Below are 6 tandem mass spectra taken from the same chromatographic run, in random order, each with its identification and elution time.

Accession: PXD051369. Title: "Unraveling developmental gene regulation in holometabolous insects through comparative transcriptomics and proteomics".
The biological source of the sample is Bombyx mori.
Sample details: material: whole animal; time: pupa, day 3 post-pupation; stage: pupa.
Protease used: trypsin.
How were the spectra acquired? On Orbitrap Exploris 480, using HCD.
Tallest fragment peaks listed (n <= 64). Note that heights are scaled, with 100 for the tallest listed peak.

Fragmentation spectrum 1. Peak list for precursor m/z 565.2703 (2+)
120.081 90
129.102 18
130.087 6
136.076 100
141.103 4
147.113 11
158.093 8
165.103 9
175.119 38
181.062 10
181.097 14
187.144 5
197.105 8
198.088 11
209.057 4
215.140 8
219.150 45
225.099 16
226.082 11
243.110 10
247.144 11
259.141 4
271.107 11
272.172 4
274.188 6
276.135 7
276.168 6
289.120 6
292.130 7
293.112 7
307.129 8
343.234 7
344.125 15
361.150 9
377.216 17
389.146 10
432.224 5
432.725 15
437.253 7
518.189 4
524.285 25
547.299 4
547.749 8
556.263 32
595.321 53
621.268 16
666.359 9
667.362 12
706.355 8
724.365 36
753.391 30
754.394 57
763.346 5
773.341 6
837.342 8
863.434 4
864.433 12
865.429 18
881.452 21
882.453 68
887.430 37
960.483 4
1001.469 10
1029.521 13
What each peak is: y1 +R 175.12, y2 +T 276.17, y3 +T 377.22, y4 +F 524.29, y5 +A 595.32, y6 +E 724.37, y7 +Y 887.43, y8 +N 1001.47, b2 +QN 243.11, y1-NH3 158.09, y2-NH3 259.14, y6-H2O 706.36, b2-H2O 225.10, b2-NH3 226.08, b3-NH3 389.15, b4-NH3 518.19, b7-NH3 837.34, parent-H2O²⁺ 556.26, int YE 293.11, immonium F 120.08, immonium Y 136.08
Assignment: QNYEAFTTR (almost certain)
Recorded at 47.6 min

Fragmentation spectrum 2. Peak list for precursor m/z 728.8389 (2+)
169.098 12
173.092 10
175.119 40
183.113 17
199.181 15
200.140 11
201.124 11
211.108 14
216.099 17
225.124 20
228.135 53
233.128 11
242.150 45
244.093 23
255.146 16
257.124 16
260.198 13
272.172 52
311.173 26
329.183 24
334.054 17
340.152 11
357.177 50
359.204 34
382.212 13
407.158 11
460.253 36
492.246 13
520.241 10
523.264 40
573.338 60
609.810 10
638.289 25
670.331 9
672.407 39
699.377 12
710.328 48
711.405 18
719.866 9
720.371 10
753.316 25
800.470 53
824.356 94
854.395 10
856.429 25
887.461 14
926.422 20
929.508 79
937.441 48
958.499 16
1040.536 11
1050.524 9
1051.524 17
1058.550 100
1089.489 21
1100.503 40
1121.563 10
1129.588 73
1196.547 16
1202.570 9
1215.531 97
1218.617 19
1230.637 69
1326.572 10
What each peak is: y1 +R 175.12, y4 +QGY 523.26, y5 +D 638.29, y6 +D 753.32, y7 +A 824.36, y8 +I 937.44, y9 +Y 1100.50, y10 +D 1215.53, b2 +LQ 242.15, b3 +D 357.18, b4 +Y 520.24, y11-NH3 1326.57, b2-NH3 225.12, b3-NH3 340.15, a3 329.18, a4 492.25, int QDY 407.16
Assignment: LQDYIADDQGYR (almost certain)
Further peaks fit a co-eluting peptide: LNTAEEQVLTSPR (2+, m/z 729.38): b2 228.14, y2 272.17, y3 359.20, y4 460.25, y5 573.34, y6 672.41, y7 800.47, y8 929.51, y9 1058.55, y10 1129.59, y11 1230.64
Recorded at 58.6 min

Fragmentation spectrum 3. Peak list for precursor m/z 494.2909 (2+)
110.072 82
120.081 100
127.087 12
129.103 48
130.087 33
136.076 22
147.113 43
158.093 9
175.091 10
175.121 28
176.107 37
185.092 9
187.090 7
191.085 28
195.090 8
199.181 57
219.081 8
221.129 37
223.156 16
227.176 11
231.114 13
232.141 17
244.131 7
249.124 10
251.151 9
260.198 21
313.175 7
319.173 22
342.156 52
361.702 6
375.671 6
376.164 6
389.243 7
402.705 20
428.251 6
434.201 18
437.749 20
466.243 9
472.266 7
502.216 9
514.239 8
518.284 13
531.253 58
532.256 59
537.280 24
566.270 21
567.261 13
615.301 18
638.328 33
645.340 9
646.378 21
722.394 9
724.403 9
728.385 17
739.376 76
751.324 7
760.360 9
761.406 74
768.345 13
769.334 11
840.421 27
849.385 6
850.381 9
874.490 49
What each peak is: y1 +K 147.11, y2 +L 260.20, y3 +E 389.24, y4 +E 518.28, y5 +K 646.38, y6 +D 761.41, y7 +L 874.49, y7²⁺ 437.75, b2 +IL 227.18, b6 728.39, y1-H2O 129.10, y1-NH3 130.09, a2 199.18, int DKEE 502.22
Assignment: ILDKEELK (almost certain)
Recorded at 37.2 min

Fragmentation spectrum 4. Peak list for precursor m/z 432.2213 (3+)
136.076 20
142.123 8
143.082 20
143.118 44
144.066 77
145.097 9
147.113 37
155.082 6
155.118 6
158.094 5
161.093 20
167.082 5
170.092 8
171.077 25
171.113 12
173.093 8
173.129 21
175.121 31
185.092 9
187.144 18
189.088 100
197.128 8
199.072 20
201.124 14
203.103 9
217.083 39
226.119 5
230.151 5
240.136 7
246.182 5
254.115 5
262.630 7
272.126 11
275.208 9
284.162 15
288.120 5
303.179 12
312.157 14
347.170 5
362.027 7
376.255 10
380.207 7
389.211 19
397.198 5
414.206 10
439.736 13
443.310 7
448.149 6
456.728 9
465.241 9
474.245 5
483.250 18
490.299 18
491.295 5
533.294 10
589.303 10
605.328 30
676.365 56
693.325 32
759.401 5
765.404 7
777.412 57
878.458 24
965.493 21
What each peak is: y1 +K 147.11, y2 +K 275.21, y3 +T 376.26, y4 +N 490.30, y5 +D 605.33, y6 +A 676.37, y7 +T 777.41, y7²⁺ 389.21, y8 +T 878.46, y8²⁺ 439.74, y9 +S 965.49, y9²⁺ 483.25, b2 +DT 217.08, y7-H2O 759.40, y7-H2O²⁺ 380.21, y9-H2O²⁺ 474.25, b2-H2O 199.07, b3-H2O 312.16, a2 189.09, int TA-CO 145.10, int TA-H2O 155.08, int TA 173.09, int LS-CO 173.13, int TT-H2O 185.09, int LS 201.12, int TT 203.10, int TK 230.15, int TAD 288.12
Assignment: DTLSTTADNTKK (almost certain)
Recorded at 24.2 min

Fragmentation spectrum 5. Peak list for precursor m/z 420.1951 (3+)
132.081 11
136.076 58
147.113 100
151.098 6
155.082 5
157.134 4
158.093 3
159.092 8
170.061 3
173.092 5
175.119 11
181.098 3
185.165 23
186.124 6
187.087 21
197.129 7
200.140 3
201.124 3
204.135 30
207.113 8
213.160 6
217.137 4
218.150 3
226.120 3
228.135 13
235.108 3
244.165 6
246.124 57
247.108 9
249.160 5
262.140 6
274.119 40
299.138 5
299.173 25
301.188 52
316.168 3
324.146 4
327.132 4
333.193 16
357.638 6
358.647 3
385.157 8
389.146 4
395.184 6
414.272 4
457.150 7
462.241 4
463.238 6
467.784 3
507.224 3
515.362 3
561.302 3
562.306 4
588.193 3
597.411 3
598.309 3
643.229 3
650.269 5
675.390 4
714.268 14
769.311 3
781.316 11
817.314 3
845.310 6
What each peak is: y1 +K 147.11, y2 +G 204.14, y3 +P 301.19, y3²⁺ 151.10, y4 +I 414.27, b3 +AWH 395.18, b6 +M(+15.99)GD 714.27, b6²⁺ 357.64, b7 +M 845.31, y2-H2O 186.12, b6-CH4SO 650.27, b7-CH4SO 781.32, a7 817.31, int HM(+15.99)GD 457.15, immonium W 159.09
Assignment: AWHM(+15.99)GDMIPGK (almost certain)
Recorded at 49.9 min

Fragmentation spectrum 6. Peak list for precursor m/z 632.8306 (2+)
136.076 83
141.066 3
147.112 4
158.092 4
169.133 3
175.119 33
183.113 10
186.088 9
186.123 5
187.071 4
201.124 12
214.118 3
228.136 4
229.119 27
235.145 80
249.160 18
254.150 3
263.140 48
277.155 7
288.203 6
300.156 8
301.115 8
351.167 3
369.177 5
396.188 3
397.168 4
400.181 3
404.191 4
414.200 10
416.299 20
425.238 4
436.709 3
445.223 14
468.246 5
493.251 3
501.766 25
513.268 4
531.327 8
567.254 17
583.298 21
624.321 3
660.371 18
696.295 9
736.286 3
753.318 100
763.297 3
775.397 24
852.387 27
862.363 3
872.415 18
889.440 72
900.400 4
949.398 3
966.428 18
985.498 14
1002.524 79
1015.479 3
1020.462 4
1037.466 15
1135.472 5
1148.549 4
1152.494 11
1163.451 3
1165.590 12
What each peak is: y1 +R 175.12, y2 +L 288.20, y3 +K 416.30, y4 +D 531.33, y5 +E 660.37, y6 +D 775.40, y7 +N 889.44, y7²⁺ 445.22, y8 +L 1002.52, y8²⁺ 501.77, y9 +Y 1165.59, y9²⁺ 583.30, b2 +VY 263.14, y1-NH3 158.09, y7-NH3 872.42, y7-NH3²⁺ 436.71, y8-NH3 985.50, y8-NH3²⁺ 493.25, a2 235.15, parent-NH3²⁺ 624.32, int LN 228.14, int YL-CO 249.16, int YL 277.16, immonium Y 136.08
Assignment: VYLNDEDKLR (almost certain)
Recorded at 45.5 min